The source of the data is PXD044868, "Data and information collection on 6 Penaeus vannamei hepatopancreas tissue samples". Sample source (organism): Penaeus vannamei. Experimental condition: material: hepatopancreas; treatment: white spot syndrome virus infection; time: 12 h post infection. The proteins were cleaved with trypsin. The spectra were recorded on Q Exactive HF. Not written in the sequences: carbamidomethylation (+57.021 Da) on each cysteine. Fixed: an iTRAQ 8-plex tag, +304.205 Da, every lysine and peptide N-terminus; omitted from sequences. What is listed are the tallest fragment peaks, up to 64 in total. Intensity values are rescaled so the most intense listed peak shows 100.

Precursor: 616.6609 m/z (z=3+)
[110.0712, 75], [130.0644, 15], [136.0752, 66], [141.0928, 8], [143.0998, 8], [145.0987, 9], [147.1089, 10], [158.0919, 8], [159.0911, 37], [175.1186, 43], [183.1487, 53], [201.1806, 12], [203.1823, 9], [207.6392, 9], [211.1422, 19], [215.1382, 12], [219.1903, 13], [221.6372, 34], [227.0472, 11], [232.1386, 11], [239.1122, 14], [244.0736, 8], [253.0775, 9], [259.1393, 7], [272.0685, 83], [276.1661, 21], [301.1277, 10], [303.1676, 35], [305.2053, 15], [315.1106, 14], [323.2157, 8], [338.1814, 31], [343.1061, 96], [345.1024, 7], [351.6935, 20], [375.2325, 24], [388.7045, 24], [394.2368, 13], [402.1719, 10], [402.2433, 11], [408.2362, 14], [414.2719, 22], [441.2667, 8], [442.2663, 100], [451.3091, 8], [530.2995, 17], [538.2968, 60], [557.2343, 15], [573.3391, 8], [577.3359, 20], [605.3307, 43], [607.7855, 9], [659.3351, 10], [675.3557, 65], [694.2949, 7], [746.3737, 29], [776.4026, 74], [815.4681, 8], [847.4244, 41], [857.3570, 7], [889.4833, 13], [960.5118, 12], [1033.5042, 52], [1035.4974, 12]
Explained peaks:
175.12	y1 +R
232.14	y2 +G
402.24	y4 +GI
530.30	y5 +Q
659.34	y6 +E
746.37	y7 +S
847.42	y8 +T
1033.50	y9 +W
442.27	b1 +H
221.64	b1^2
605.33	b2 +Y
303.17	b2^2
351.69	b3^2 +P
815.47	b4 +I
408.24	b4^2
158.09	y1-17
414.27	a1
577.34	a2
183.15	PI-28 internal
211.14	PI internal
110.07	Imm-H
136.08	Imm-Y
159.09	Imm-W
Proposed sequence: HYPIWTSEQGIGR, secure
PTMs: only the fixed ones | Share of listed intensity explained: 49% | From protein: Glycoside hydrolase family 31 TIM barrel domain-containing protein (C7M84_007924, A0A3R7M6W2) | Organism: Penaeus vannamei | Observed mass: 1846.961 Da | Stretches of unproven order: G10-I11